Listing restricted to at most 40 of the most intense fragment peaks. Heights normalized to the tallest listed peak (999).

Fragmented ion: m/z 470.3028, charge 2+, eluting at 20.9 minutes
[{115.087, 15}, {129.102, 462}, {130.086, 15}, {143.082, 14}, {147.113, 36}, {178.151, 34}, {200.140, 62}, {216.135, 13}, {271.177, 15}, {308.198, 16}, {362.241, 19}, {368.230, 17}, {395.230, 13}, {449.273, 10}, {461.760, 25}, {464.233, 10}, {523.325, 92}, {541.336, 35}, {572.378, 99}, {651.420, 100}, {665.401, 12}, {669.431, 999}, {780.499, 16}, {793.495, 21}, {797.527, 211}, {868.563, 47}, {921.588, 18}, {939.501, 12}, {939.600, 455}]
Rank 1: AAKPPISKK [0.99]
Molecular formula: C43H78N12O11; Theoretical neutral mass: 938.5913 Da; Matched intensity: 95%; Backbone bonds with an ion: 7 of 8; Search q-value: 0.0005; Protein match: ATPase family AAA domain-containing protein 2 (ATAD2, Q6PL18); Protein's organism: Homo sapiens
Peaks accounted for: y1 +K = 147.11, y3 +SK = 362.24, y5 +PI = 572.38, y6 +P = 669.43, y7 +K = 797.53, y8 +A = 868.56, b2 +AA = 143.08, b3 +K = 271.18, b4 +P = 368.23, b7 +PIS = 665.40, b8 +K = 793.50, y1-H2O = 129.10, y1-NH3 = 130.09, y6-H2O = 651.42, y7-NH3 = 780.50, a2 = 115.09, p = 939.60, AK internal = 200.14, SK internal = 216.14, PPI internal = 308.20, PPIS internal = 395.23, PPISK internal = 523.33

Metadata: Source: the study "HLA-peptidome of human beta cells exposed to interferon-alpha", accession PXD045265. Derived from Homo sapiens. Conditions of this sample: strain: ECN90 beta-cell line; material: pancreatic beta cells; treatment: interferon-alpha; fraction: odd HPLC fractions pool. The samples were not digested with a protease. MS used: Q Exactive HF.